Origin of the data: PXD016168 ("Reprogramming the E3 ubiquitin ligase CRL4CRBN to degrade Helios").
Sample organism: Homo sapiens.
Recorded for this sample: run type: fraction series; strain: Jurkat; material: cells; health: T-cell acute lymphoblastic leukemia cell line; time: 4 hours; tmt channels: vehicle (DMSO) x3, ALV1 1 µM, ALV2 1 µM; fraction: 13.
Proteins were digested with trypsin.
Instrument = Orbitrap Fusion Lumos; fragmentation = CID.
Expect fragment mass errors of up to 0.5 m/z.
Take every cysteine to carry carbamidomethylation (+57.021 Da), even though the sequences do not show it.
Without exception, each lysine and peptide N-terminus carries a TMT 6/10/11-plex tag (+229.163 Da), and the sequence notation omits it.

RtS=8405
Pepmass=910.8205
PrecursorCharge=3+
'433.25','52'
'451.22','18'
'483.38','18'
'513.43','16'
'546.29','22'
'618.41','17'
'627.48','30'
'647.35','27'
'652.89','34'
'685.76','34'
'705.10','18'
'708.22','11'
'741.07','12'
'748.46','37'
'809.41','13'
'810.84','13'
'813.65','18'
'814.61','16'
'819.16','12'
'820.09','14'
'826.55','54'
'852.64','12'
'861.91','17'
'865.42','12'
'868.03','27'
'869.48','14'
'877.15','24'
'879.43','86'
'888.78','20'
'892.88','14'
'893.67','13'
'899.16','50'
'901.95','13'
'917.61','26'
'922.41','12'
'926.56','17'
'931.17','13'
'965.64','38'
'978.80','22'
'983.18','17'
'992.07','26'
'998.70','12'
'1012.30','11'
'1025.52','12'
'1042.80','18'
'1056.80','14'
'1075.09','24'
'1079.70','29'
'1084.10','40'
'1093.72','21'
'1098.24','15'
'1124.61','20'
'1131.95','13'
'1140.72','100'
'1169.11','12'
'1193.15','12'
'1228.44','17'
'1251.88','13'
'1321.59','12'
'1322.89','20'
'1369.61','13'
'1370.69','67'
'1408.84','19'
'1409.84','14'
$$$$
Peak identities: 433.25 (y4+) | 513.43 (b3+) | 546.29 (y5+) | 627.48 (b4+) | 647.35 (y6+) | 705.10 (y13++) | 748.46 (y7+) | 826.55 (b14++) | 852.64 (b6+) | 868.03 (b15-H2O++) | 877.15 (b15++) | 879.43 (y8+) | 917.61 (b16-H2O++) | 926.56 (b16++) | 965.64 (b7+) | 983.18 (b17-H2O++) | 992.07 (b17++) | 1042.80 (b18++) | 1079.70 (y10+) | 1084.10 (b19-H2O++) | 1093.72 (b8+) | 1140.72 (b20-H2O++) | 1193.15 (b21++) | 1251.88 (b10+) | 1321.59 (y12+) | 1322.89 (b11+) | 1408.84 (y13+)
Candidate peptides:
1) GLINPQLQGTASNQTVMTTISNGR: 99%
Modified residues: only the fixed ones
Chemical formula: C111[13C]4H197N34[15N]O39S
Calculated monoisotopic mass: 2729.4333 Da
Mass error: +2.3 ppm
Explained intensity: 55%
Cleavages seen: 16 of 23
From protein: SOSS complex subunit B2 (NABP1, Q96AH0)
Position in protein: 173-196
Residues whose order the peaks leave open: G1-I3, P5-Q6, G9-T10, N13-Q14, N22-R24